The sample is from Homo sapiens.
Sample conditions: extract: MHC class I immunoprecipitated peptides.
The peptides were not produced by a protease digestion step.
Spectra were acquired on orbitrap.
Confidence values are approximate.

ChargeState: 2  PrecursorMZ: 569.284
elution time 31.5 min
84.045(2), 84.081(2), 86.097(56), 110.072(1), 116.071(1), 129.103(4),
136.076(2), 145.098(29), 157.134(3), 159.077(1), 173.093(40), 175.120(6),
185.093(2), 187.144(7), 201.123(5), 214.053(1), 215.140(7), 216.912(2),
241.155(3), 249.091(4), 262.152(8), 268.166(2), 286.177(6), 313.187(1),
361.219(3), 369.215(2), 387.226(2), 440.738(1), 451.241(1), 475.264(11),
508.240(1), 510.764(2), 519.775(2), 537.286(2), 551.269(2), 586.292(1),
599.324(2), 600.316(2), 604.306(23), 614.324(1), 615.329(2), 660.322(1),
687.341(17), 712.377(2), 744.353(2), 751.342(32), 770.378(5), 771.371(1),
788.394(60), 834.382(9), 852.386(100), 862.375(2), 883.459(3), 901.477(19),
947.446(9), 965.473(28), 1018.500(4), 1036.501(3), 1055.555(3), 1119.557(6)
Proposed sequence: TAITM(ox)ENVSR
Probability: 99%
Lower-ranked matches: n/a
Modifications: oxidation on M5
Cleavages seen: 9 of 9
Protein match: PR domain zinc finger protein 4 (PRDM4, Q9UKN5)
Residues: 190-199
Organism: Homo sapiens
Residues the ladder does not order: none
Ions assigned: y1 +R at 175.120, y2 +S at 262.152, y3 +V at 361.219, y4 +N at 475.264, y5 +E at 604.306, y6 +M(ox) at 751.342, y7 +T at 852.386, y8 +I at 965.473, y9 +A at 1036.501, b2 +TA at 173.093, b3 +I at 286.177, b4 +T at 387.226, y5-18 at 586.292, y6-64 at 687.341, y7-64 at 788.394, y7-18 at 834.382, y8-64 at 901.477, y9-18 at 1018.500, b3-18 at 268.166, b4-18 at 369.215, a2 at 145.098, p-64^2 at 537.286, internal-IT-28 at 187.144, internal-IT at 215.140, internal-TM(ox) at 249.091, E-18 immonium at 84.045, L/I immonium at 86.097